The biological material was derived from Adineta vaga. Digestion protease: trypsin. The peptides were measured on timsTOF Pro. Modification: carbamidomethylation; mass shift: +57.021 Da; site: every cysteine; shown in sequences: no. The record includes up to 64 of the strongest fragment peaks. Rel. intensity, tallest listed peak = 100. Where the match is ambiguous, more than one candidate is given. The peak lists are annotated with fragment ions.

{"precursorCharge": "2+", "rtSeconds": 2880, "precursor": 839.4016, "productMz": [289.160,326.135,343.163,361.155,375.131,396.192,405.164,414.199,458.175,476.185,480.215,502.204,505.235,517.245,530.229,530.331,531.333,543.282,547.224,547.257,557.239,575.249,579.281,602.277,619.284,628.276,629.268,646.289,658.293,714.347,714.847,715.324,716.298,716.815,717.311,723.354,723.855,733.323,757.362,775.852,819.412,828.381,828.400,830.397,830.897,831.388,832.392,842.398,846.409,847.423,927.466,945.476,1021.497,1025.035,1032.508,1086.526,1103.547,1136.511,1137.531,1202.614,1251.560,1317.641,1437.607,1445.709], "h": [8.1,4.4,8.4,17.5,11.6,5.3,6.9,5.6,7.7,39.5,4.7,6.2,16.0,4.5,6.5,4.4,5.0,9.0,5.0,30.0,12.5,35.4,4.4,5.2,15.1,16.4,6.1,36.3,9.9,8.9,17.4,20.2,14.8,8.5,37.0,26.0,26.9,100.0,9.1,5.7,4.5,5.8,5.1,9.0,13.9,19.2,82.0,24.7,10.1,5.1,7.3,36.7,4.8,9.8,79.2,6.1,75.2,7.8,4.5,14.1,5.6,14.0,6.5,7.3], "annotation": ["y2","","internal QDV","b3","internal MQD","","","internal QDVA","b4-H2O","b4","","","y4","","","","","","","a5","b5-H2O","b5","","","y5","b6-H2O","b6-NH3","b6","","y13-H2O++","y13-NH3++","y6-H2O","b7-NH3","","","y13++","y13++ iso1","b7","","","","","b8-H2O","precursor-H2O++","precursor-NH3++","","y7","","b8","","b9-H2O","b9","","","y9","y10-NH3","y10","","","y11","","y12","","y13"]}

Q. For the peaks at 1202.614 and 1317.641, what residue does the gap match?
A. A residue mass of 115.027, that of aspartate (D), matches the observed gap of 115.027.

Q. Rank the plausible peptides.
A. {"TMQDVASLVNNSENR": "99%"}

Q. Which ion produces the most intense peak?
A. Identity of m/z 733.323: b7 - the first 7 residues (TMQDVAS), charge 1+.

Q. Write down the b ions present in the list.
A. b3, b4, b5, b6, b7, b8 and b9.